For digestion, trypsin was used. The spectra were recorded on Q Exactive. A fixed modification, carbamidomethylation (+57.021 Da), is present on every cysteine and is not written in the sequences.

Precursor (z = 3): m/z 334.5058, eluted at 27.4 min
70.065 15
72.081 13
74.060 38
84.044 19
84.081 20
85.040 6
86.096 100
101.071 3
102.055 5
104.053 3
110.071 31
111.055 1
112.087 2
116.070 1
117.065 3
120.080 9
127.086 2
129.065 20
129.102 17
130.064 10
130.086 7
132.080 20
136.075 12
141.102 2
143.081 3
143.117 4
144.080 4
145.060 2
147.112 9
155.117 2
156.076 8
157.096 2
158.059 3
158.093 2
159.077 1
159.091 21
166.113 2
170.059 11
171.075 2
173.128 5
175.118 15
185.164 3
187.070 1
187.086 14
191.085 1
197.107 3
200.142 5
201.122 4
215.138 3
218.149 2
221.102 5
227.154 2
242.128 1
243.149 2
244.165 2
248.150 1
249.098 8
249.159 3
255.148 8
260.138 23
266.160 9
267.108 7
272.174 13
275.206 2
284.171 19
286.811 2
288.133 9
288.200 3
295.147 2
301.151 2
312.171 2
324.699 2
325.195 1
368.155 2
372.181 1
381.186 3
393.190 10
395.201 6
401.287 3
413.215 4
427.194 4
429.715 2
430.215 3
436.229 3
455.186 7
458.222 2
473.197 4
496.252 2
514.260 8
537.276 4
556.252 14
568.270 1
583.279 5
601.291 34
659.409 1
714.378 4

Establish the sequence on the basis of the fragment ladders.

The precursor's neutral mass is 1000.496 Da, given m/z 334.5058 and charge 3+.

Stepping through the y ions from the C-terminus, beginning from water plus a proton (19.018):
y1 147.112: +128.094 = K
y2 284.171: +137.059 = H
y3 413.215: +129.044 = E
y4 514.260: +101.045 = T
y5 601.291: +87.031 = S
y6 714.378: +113.087 = L/I
Last y ion to whole peptide (MH+): 287.12 = possibly M + R, or T + W

Partial sequence: <287.12>LSTEHK. I and L are not distinguished.

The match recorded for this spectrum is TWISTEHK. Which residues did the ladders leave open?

287.12 Da is TW, whose residues add up to 287.127.
Calculated mass 1000.498 Da; observed 1000.496 Da.

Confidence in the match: high
Explained peaks:
immonium L/I: 86.10
y1(2+): 74.06
y5: 601.29
immonium H: 110.07
a2: 260.14
immonium W: 159.09
immonium K-17: 84.08
y2: 284.17
immonium E-18: 84.04
y1-18: 129.10
b2: 288.13
y1: 147.11
y2-18: 266.16
int EH-18: 249.10
y4: 514.26
y1-17: 130.09
int STEH: 455.19
int EH: 267.11
y3-18: 395.20
immonium E: 102.06
y5-18: 583.28
int IS-28: 173.13
y6: 714.38
y3: 413.22
int IS: 201.12
y4-18: 496.25
int TEH: 368.16
y5(2+): 301.15